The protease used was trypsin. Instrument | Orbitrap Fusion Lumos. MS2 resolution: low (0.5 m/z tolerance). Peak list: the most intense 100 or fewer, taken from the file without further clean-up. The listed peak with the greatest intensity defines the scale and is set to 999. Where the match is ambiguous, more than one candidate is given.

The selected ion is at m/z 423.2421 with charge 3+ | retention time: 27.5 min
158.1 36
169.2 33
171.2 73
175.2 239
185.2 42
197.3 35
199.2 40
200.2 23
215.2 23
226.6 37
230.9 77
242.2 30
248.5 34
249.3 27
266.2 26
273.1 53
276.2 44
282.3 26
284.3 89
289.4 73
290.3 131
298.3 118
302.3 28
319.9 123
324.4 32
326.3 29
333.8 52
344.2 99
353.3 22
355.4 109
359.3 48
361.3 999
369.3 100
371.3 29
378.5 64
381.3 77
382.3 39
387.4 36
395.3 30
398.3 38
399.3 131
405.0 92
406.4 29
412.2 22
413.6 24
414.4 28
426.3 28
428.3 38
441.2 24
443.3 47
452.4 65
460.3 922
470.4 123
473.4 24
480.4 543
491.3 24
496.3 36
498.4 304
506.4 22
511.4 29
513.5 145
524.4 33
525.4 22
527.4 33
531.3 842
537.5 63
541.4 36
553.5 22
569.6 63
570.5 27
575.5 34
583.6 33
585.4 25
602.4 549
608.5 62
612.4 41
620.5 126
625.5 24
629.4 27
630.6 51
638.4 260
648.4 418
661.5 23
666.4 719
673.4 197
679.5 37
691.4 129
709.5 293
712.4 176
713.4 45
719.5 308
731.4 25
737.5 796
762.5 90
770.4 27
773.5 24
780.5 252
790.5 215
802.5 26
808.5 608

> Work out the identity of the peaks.
y1+ 175.2
y2+ 290.3
y3+ 361.3
y4+ 460.3
y5+ 531.3
y6+ 602.4
y7+ 673.4
y8+ 770.4
y10++ 513.5
b3+ 399.3
b4+ 498.4
b5++ 298.3
b6+ 666.4
b7+ 737.5
b7++ 369.3
b8+ 808.5
b8++ 405.0
y3-NH3+ 344.2
b3-H2O+ 381.3
b4-H2O+ 480.4
b6-H2O+ 648.4
b7-H2O+ 719.5
b8-H2O+ 790.5
a2+ 215.2
a3+ 371.3
a4+ 470.4

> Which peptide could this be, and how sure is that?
{"ELRVPAAAVADR": "99%"}

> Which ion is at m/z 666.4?
What appears at m/z 666.4 is b6+, namely the first 6 residues (ELRVPA), charge 1+.

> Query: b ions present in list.
b3, b4, b5, b6, b7 and b8.